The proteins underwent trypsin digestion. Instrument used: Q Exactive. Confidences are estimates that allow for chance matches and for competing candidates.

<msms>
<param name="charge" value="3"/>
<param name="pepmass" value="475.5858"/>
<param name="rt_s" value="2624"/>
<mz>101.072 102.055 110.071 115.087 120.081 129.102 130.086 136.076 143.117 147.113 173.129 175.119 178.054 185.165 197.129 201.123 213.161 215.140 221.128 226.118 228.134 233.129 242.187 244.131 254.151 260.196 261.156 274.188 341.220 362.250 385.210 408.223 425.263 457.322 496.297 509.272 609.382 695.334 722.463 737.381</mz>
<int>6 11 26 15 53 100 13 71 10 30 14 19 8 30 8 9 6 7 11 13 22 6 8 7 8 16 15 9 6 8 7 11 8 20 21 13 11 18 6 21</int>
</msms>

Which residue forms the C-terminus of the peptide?
Residue: lysine (K).

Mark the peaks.
147.11: y1 +K, 261.16: y2 +N, 408.22: y3 +F, 509.27: y4 +T, 695.33: y6 +GE, 242.19: b2 +LK, 129.10: y1-H2O, 130.09: y1-NH3, 244.13: y2-NH3, 385.21: b7-H2O++, 102.06: imm. E, 120.08: imm. F, 136.08: imm. Y

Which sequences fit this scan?
  LKVEPYGETFNK (0.99)

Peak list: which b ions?
b2.